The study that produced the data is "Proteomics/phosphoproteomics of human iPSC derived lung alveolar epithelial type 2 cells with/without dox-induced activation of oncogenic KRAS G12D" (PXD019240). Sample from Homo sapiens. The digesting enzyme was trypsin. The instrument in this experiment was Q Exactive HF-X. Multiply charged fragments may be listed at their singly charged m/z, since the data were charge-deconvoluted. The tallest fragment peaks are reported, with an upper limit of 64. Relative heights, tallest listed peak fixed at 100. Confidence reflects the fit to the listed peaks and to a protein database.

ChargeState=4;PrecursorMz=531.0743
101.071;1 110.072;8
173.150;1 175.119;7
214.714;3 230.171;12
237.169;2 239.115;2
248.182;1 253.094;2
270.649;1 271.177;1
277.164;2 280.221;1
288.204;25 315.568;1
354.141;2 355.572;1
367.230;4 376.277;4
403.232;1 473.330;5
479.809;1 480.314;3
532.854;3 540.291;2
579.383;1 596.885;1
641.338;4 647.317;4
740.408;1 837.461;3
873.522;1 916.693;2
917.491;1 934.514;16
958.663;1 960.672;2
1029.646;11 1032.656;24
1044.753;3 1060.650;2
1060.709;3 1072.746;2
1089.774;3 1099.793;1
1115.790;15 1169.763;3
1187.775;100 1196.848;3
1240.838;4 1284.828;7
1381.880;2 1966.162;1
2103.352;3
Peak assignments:
101.071	imm(Q)
110.072	imm(H)
175.119	y1
230.171	intact tag
239.115	internal TH
253.094	internal HD
270.649	y4 2+
271.177	y2-NH3
288.204	y2
315.568	b2 3+
354.141	internal THD
403.232	y3
540.291	y4
641.338	y5
647.317	internal PPVTHD
740.408	y6
837.461	y7
916.693	a2
917.491	y8-NH3
934.514	y8
1044.753	a3
1072.746	b3
1169.763	b4-H2O
1187.775	b4
1284.828	b5
1381.880	b6
Best hit: (tmt)-K(tmt)K(tmt)QDPPVTHDLR
Conf.: 99%
Modifications: a TMT 6/10/11-plex tag on the N-terminus, a TMT 6/10/11-plex tag on K1 and a TMT 6/10/11-plex tag on K2; Elemental formula: C86[13C]12H164N23[15N]3O25; Precursor mass error: +0.3 ppm; Share of listed intensity explained: 66%; Bond coverage: 10 of 11; Organism: Homo sapiens; Neutral mass: 2120.268 Da